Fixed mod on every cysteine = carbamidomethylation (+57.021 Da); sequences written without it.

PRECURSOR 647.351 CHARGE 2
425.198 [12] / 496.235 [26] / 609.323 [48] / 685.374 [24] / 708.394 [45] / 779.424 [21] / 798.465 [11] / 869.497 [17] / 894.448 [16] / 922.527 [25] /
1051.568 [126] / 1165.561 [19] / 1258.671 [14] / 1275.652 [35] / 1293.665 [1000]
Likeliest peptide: LEEK[hydroxyisobutyryl]VLAYDK 0.90
Modified residues: hydroxyisobutyrylation on K4; Bonds covered: 6 of 9; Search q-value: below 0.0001; Neutral mass: 1292.687 Da; Stretches of unproven order: L1-E2, Y8-K10
Fragment annotation:
425.198 [12] "y3" / 496.235 [26] "y4" / 609.323 [48] "y5" / 685.374 [24] "b5" / 708.394 [45] "y6" / 779.424 [21] "?" / 798.465 [11] "b6" / 869.497 [17] "b7" / 894.448 [16] "?" / 922.527 [25] "y7" /
1051.568 [126] "y8" / 1165.561 [19] "?" / 1258.671 [14] "?" / 1275.652 [35] "?" / 1293.665 [1000] "?"

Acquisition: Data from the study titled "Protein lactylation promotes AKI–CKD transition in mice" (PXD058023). Sample organism: Mus musculus. Recorded for this sample: material: kidney. The enzyme used for digestion was trypsin. The instrument used was timsTOF Pro. These are deconvoluted peaks, so an ion of higher charge, the precursor included, can appear at its 1+ m/z.